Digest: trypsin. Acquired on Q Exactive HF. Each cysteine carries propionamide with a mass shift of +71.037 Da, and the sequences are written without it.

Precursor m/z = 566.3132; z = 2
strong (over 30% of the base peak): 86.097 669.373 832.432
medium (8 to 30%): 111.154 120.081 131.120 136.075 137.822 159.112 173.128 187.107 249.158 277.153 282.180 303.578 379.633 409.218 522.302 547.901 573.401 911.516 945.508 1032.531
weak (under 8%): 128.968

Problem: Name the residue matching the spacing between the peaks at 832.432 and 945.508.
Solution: Subtraction gives 113.076, which matches the residue mass of leucine or isoleucine (L/I) (113.084).

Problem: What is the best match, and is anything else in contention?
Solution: VSLYFLSFR
How sure: 0.99

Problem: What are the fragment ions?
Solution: 409.218 y3, 522.302 y4, 669.373 y5, 832.432 y6, 945.508 y7, 187.107 b2, 282.180 b3-H2O, 159.112 a2, 249.158 int LY-CO, 277.153 int LY, 86.097 L/I immonium, 120.081 F immonium, 136.075 Y immonium

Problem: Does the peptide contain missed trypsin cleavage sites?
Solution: No, none.

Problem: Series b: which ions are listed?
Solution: b2.

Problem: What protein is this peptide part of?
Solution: Mucin-1 (MUC1, Q8WML4), residues 369 to 377.